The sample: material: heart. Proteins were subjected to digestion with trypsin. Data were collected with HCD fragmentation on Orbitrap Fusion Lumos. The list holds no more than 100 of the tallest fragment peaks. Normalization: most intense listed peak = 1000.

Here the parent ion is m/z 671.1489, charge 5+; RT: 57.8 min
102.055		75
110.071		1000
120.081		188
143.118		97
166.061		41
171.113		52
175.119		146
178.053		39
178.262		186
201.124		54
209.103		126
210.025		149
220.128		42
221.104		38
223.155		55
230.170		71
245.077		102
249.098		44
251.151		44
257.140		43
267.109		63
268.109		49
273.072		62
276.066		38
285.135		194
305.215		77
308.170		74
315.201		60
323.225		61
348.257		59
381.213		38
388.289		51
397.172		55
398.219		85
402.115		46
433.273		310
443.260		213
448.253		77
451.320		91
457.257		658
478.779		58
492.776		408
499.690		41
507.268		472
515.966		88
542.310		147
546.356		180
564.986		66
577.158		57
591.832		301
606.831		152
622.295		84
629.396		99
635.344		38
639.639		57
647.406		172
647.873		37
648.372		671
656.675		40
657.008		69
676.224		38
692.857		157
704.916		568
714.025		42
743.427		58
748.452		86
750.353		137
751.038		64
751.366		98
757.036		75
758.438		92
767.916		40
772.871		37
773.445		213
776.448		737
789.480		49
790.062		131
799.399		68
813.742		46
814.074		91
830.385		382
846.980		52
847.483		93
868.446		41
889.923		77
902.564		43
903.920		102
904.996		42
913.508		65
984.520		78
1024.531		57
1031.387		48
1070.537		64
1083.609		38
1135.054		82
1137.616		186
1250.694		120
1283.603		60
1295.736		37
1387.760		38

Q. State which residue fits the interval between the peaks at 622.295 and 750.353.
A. A difference of 128.058 is observed; it matches glutamine (Q), residue mass 128.059.

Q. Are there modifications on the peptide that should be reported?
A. Yes, report a TMTpro tag on the N-terminus, carbamidomethylation on C11 and a TMTpro tag on K17.

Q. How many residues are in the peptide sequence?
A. A total of 23 residues.

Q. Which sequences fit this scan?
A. [TMTpro]-QLTEHAVEGDC[Carbamidomethyl]DFHILK[TMTpro]QDGQFR
Posterior probability: 0.99

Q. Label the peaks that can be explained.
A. 102.06 -> imm(E), 110.07 -> imm(H), 120.08 -> imm(F), 143.12 -> internal-AV-CO, 171.11 -> internal-AV, 175.12 -> y1, 209.10 -> internal-HA, 223.16 -> internal-HI-CO, 249.10 -> internal-EH-H2O, 251.15 -> internal-HI, 257.14 -> internal-FH-CO, 267.11 -> internal-EH, 276.07 -> internal-DC[Carbamidomethyl], 285.14 -> internal-FH, 305.22 -> tag ion, 308.17 -> internal-HAV, 398.22 -> internal-FHI, 433.27 -> b1, 448.25 -> b5-H2O^2, 457.26 -> b5^2, 492.78 -> b6^2, 507.27 -> y4, 515.97 -> y10^3, 542.31 -> b7^2, 546.36 -> b2, 564.99 -> y11^3, 591.83 -> y7^2, 606.83 -> b8^2, 622.30 -> y5, 629.40 -> b3-H2O, 635.34 -> b9^2, 647.41 -> b3, 648.37 -> y8^2, 656.68 -> y13^3, 657.01 -> y13^3+i, 692.86 -> b10^2, 704.92 -> y9^2, 714.03 -> y15^3, 748.45 -> a4, 750.35 -> y6, 757.04 -> y16^3, 758.44 -> b4-H2O, 772.87 -> b11^2, 773.45 -> y10^2, 776.45 -> b4, 789.48 -> internal-LK[TMTpro]QD, 790.06 -> y17^3, 813.74 -> y18^3, 814.07 -> y18^3+i, 830.39 -> b12^2, 846.98 -> y11^2, 847.48 -> y11^2+i, 903.92 -> b13^2, 913.51 -> b5, 1070.54 -> y15^2, 1083.61 -> b7, 1135.05 -> y16^2, 1295.74 -> y8

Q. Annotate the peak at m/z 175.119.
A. m/z 175.119 is assigned as y1, that is, the last residue (R), charge 1+.

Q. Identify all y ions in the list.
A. y1, y4, y5, y6, y7, y8, y9, y10, y11, y13, y15, y16, y17 and y18.